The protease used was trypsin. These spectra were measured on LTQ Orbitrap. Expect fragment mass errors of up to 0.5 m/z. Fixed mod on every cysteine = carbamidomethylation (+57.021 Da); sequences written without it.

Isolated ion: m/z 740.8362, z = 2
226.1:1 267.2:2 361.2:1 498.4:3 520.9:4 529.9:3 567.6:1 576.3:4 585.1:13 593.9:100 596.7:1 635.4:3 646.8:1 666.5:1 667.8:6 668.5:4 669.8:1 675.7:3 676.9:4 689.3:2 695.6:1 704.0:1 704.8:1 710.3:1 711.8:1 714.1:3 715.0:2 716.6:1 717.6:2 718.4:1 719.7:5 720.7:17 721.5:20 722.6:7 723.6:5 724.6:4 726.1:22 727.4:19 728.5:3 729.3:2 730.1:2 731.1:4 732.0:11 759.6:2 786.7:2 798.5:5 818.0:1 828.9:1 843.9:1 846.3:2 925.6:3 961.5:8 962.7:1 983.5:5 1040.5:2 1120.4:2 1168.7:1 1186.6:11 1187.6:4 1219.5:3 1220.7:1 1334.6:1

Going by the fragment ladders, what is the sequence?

With m/z 740.8362 and charge 2+, the precursor has a neutral mass of 1479.658 Da.

y series read C-terminus first; origin at water plus a proton (19.018):
y ion 361.2: +342.2 = maybe R + W; order not shown
y ion 498.4: +137.2 = H
y ion 635.4: +137.0 = H
y ion 798.5: +163.1 = Y
y ion 961.5: +163.0 = Y
y ion 1186.6: +225.1 = maybe K/Q + P; order not shown
Last y -> MH+ (whole peptide): 294.1 = maybe F + F, or F + M(+15.99), or M + Y, or M(+15.99) + M(+15.99); order not shown

Beginning at a proton (1.007), read the b ions from the N-terminus:
b ion 983.5: +982.5 = an unread stretch
b ion 1219.5: +236.0 = maybe H + V; order not shown
b ion 1334.6: +115.1 = D
Delta mass, final b ion to full peptide (MH+ minus water): 128.1 = K/Q

Between the cleavages of b 1219.5 and y 361.2, by the precursor mass: 99.0 = V

Reading, N- to C-terminus: <294.1><225.1>YYHHVD(K/Q) (unresolved stretches are given as masses).

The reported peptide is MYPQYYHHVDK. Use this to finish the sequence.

MY accounts for the 294.1 gap (calc. 294.104).
PQ accounts for the 225.1 gap (calc. 225.111).
Its calculated mass is 1479.661 Da, and the precursor gives 1479.658.

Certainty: 0.99
Fragment ions: 267.2 (a(2)); 361.2 (y(3)); 498.4 (y(4)); 585.1 (y(9)-H2O²⁺); 593.9 (y(9)²⁺); 635.4 (y(5)); 667.8 (b(10)²⁺); 732.0 (prec-H2O²⁺); 798.5 (y(6)); 961.5 (y(7)); 983.5 (b(7)); 1186.6 (y(9)); 1187.6 (y(9)+i); 1219.5 (b(9)); 1220.7 (b(9)+i); 1334.6 (b(10))